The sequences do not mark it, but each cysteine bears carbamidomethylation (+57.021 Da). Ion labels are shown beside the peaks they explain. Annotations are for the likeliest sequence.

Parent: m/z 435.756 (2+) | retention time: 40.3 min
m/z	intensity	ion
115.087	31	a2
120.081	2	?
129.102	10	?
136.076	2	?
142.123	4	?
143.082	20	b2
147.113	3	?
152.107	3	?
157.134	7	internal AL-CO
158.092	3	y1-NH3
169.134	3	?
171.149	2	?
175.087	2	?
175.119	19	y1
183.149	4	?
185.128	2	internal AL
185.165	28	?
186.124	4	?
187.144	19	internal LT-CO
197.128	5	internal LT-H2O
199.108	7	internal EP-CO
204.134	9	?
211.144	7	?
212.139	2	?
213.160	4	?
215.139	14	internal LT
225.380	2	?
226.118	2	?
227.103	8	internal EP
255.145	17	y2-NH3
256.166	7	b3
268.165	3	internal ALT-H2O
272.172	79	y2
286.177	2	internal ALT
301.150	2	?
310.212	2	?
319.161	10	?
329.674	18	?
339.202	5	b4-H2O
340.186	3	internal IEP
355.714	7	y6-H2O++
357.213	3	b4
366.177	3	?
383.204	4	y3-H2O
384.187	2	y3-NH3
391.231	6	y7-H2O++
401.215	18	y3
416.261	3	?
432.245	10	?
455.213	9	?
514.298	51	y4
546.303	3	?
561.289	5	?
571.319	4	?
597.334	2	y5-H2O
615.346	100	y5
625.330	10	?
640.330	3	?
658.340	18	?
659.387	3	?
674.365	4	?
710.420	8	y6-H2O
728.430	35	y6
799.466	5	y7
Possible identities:
1) AALTIEPR (prob. 99%)
Modifications: none | Chemical formula: C38H67N11O12 | Calculated monoisotopic mass: 869.4971 Da | Cleavages seen: 7 of 7 | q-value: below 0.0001 | Observed mass: 869.497 Da | Residues the ladder does not order: none

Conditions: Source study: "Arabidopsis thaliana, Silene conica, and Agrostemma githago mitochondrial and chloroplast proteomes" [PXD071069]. Conditions of this sample: organism: Arabidopsis thaliana; strain: Col-0; material: purified chloroplasts from rosette leaves; time: about 9 weeks after sowing; medium: potting mix, short day (10 h light); extract: PreOmics iST lysis, S-trap tryptic digest. Proteolytic enzyme: trypsin. Fragmentation was carried out by HCD, with Q Exactive HF as the instrument.